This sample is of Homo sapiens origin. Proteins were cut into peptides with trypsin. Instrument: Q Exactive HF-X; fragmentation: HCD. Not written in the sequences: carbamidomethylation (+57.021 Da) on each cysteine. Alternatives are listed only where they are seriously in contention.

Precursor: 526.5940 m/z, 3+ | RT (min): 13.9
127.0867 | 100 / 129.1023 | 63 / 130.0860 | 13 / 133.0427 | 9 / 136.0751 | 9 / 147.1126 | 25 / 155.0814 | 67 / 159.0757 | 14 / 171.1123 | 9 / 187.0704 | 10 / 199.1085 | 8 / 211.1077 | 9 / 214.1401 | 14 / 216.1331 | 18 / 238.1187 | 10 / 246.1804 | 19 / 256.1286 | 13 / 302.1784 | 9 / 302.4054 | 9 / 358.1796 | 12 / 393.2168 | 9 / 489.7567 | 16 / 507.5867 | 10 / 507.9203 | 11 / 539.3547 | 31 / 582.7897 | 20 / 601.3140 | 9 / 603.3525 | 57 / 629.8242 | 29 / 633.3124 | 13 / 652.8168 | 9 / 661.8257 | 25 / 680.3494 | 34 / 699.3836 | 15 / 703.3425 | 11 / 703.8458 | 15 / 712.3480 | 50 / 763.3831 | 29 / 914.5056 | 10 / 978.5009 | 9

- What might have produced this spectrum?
    GPTGTGESKCPLM(ox)VK	98%

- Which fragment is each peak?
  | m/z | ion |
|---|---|
| 147.11 | y1 |
| 246.18 | y2 |
| 393.22 | y3 |
| 603.35 | y5 |
| 302.18 | y5^2+ |
| 763.38 | y6 |
| 978.50 | y8 |
| 489.76 | y8^2+ |
| 582.79 | y10^2+ |
| 633.31 | y11^2+ |
| 661.83 | y12^2+ |
| 712.35 | y13^2+ |
| 507.59 | y14^3+ |
| 155.08 | b2 |
| 256.13 | b3 |
| 129.10 | y1-18 |
| 130.09 | y1-17 |
| 539.35 | y5-64 |
| 699.38 | y6-64 |
| 914.51 | y8-64 |
| 601.31 | y11-64^2+ |
| 629.82 | y12-64^2+ |
| 652.82 | y12-18^2+ |
| 680.35 | y13-64^2+ |
| 703.34 | y13-18^2+ |
| 238.12 | b3-18 |
| 127.09 | a2 |
| 159.08 | internal TG |
| 171.11 | internal PT-28 |
| 187.07 | internal GE |
| 199.11 | internal PT |
| 216.13 | internal SK |
| 358.18 | internal PLM(ox) |
| 133.04 | imm C(cam) |
| 507.92 | y14^3+ isotope |
| 703.85 | y13-18^2+ isotope |